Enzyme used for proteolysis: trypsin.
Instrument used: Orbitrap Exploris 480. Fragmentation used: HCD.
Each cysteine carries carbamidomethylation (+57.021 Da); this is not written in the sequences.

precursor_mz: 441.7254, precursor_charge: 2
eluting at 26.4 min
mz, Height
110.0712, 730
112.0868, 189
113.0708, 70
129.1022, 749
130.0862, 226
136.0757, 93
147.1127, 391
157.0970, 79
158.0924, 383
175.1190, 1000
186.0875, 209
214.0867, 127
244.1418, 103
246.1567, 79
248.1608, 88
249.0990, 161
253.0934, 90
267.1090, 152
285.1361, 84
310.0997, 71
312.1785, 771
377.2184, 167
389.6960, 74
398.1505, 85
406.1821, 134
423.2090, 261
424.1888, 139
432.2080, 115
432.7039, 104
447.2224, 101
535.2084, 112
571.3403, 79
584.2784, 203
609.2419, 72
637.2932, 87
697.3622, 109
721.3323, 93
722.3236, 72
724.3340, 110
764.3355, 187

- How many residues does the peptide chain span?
  It contains 8 residues.

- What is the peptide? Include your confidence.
  NALHDANK
Reliability: 98%

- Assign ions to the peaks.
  {"147.11": "y1", "447.22": "y4", "584.28": "y5", "697.36": "y6", "186.09": "b2", "129.10": "y1-H2O", "130.09": "y1-NH3", "158.09": "a2", "110.07": "H immonium"}

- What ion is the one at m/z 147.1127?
  It is y1 at m/z 147.1127: the last residue (K), charge 1+.

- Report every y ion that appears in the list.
  y1, y4, y5 and y6.